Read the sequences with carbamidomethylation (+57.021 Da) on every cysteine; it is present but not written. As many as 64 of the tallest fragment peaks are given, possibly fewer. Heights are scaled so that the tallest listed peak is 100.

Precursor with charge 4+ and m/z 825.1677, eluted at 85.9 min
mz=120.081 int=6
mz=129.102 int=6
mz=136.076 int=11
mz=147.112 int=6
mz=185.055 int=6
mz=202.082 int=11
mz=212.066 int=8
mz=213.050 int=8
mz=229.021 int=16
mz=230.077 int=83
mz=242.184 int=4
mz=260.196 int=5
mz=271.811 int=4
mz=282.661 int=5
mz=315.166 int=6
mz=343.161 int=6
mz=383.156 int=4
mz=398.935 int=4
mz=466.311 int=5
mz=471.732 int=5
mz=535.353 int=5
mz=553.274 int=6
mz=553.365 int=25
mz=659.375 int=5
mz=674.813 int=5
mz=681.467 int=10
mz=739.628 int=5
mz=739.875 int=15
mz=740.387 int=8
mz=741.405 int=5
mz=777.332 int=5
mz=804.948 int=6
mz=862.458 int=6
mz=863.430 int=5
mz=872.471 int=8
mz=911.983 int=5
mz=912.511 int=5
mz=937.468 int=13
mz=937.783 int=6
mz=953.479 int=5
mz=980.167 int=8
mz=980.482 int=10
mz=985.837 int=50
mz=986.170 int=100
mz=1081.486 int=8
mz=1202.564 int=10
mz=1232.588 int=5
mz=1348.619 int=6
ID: DNIPEDLRDPFYVDQYEQEHIKPPVIK
Confidence in the match: firm
PTMs: none
Monoisotopic mass: 3296.6354 Da
Error: +1.9 ppm
Bonds covered: 13 of 26
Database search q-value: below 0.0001
Neutral mass: 3296.642 Da
Order not fixed by the main ion series: D1-N2, P4-R8, D9-Y12, Q15-Y16, E17-E19, H20-I21
Ions assigned: imm(F) at 120.081 | y1-H2O at 129.102 | imm(Y) at 136.076 | y1 at 147.112 | a2 at 202.082 | b2-H2O at 212.066 | b2-NH3 at 213.050 | b2 at 230.077 | y2 at 260.196 | a3 at 315.166 | b3 at 343.161 | y8^2+ at 466.311 | y5 at 553.365 | y11^2+ at 659.375 | y6 at 681.467 | y24^4+ at 739.628 | y24^4+ 13C at 739.875 | y13^2+ at 804.948 | y14^2+ at 862.458 | y15^2+ at 911.983 | b8 at 953.479 | b24^3+ at 980.482 | y24^3+ at 985.837 | y24^3+ 13C at 986.170

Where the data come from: Taxonomy: Homo sapiens. The sample: material: frontal cortex; clinical group: Alzheimer's disease. The digestion used trypsin. Spectra were acquired by HCD fragmentation; the instrument was Orbitrap Eclipse.